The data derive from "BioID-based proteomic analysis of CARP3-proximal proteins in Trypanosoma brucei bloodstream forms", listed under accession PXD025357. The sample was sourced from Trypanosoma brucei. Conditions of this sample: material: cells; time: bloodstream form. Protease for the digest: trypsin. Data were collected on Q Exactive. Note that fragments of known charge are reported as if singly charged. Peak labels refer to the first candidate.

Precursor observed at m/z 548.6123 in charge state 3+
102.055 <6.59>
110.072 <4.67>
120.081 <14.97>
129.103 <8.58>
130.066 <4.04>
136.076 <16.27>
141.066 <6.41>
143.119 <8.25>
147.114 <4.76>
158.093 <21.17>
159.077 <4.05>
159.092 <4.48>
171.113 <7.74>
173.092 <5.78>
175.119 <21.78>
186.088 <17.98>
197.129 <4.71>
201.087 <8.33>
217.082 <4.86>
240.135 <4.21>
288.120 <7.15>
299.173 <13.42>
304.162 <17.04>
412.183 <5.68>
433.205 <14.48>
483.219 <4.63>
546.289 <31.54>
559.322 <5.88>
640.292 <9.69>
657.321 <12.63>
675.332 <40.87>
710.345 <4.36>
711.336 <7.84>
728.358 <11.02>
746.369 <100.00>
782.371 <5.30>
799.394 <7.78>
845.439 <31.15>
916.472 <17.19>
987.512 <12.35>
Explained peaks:
746.369	y6
675.332	y5
546.289	y4
845.439	y7
175.119	y1
158.093	a2
186.088	b2
916.472	y8
304.162	y2
433.205	y3
299.173	b3
657.321	b7
987.512	y9
728.358	b8
640.292	b7-17
201.087	EA internal
143.119	AV-28 internal
711.336	b8-17
799.394	b9
171.113	AV internal
288.120	SEA internal
102.055	imm. E
173.092	EA-28 internal
782.371	b9-17
217.082	SE internal
710.345	b8-18
Peptide call: NAISEAAAAVAELEER (prob. 99%)
Theoretical neutral mass: 1642.8162 Da
Explained intensity: 83%
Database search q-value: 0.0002
Source protein: Leucine-rich repeat protein (LRRP) (TB927.1.4180, Q4GYG0)
Protein positions: 706-721
Residues whose order the peaks leave open: N1-A2, S4-A7